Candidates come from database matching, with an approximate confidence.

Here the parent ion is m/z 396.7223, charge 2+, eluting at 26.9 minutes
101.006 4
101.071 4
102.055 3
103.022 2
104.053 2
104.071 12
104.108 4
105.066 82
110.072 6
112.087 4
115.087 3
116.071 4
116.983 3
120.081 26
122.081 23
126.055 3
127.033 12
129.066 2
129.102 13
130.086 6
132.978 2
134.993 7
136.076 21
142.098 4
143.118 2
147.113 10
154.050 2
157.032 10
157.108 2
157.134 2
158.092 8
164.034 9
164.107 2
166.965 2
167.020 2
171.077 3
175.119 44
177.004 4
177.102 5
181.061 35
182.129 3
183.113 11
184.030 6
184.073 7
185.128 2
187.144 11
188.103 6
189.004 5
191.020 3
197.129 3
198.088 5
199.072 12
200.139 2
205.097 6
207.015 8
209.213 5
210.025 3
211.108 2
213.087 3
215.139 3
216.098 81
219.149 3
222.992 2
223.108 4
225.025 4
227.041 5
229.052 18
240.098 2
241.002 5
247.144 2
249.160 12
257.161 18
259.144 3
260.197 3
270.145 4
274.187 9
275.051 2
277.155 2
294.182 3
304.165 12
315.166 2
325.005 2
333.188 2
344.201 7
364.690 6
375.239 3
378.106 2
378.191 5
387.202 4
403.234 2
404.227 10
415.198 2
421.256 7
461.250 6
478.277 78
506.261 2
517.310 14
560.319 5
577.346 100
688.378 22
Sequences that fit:
  SQVGFVR, probability 98%
Chemical formula: C35H57N11O10 | Theoretical neutral mass: 791.4290 Da | Error: +1.3 ppm | Explained intensity: 49% | Cleavages seen: 5 of 6 | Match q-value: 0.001 | Neutral mass: 791.430 Da | Residues whose order the peaks leave open: S1-Q2
Peak assignments:
mz,ion
101.071,Q immonium
112.087,R-NH3 immonium
120.081,F immonium
157.108,y1-H2O
158.092,y1-NH3
175.119,y1
177.102,int. GF-CO
188.103,a2
198.088,b2-H2O
199.072,b2-NH3
205.097,int. GF
216.098,b2
219.149,int. FV-CO
247.144,int. FV
257.161,y2-NH3
274.187,y2
304.165,int. VGF
315.166,b3
403.234,int. VGFV
404.227,y3-NH3
421.256,y3
461.250,y4-NH3
478.277,y4
560.319,y5-NH3
577.346,y5
688.378,y6-NH3

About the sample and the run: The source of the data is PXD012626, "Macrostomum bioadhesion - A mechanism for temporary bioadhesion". Material from Macrostomum lignano was analysed. Experimental condition: strain: DV1. Proteins were cut into peptides with trypsin. Which instrument and fragmentation? Q Exactive and HCD.